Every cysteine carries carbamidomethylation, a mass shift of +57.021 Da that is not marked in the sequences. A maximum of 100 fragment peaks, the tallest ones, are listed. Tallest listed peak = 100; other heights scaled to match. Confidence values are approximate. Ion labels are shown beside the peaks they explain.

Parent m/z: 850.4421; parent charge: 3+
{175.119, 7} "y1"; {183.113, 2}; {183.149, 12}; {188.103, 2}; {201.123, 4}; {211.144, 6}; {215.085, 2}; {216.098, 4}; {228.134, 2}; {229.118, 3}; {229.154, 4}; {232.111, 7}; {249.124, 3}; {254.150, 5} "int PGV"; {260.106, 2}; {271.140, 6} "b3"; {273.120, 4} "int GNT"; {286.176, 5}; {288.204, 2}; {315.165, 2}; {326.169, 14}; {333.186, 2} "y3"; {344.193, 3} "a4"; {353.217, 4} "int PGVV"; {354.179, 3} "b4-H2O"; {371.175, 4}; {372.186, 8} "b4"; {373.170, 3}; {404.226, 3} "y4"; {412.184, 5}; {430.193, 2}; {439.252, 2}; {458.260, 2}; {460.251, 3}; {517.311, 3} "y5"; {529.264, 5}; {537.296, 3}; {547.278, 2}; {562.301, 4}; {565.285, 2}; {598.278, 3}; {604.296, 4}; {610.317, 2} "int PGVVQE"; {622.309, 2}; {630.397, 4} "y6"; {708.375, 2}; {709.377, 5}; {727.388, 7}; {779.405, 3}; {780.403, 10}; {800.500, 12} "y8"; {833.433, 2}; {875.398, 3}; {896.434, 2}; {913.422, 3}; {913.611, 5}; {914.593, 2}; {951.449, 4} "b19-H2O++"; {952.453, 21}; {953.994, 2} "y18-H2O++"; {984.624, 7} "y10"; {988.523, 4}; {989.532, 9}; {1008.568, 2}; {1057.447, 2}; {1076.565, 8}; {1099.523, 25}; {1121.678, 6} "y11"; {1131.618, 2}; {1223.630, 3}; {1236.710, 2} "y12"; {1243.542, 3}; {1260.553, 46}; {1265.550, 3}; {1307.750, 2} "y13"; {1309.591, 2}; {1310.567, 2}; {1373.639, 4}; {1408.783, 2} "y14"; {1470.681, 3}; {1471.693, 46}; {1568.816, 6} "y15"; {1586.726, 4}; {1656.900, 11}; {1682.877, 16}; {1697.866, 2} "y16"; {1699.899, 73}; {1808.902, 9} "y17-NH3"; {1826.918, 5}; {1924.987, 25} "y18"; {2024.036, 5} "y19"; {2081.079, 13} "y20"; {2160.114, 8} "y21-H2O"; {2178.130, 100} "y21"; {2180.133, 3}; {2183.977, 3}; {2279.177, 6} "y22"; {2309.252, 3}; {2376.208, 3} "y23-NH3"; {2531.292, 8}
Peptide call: VGNTPGVVQECTADHAIGLLLASAR (99%)
Precursor error: -0.9 ppm | Matched intensity: 36% | Bonds covered: 18 of 24 | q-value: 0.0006 | Organism: Nematostella vectensis | Neutral mass: 2548.304 Da | Order taken from the database: V1-N3, V8-Q9, A16-I17, G18-L19, S23-A24

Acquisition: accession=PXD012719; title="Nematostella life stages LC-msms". Biological source: Nematostella vectensis. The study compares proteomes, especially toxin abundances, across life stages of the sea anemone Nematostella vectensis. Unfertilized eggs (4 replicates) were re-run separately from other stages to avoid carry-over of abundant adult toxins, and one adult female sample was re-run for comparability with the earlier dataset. The digestion used trypsin. Instrument: Q Exactive. Fragment m/z values are singly charged equivalents where a charge could be assigned, and as recorded otherwise.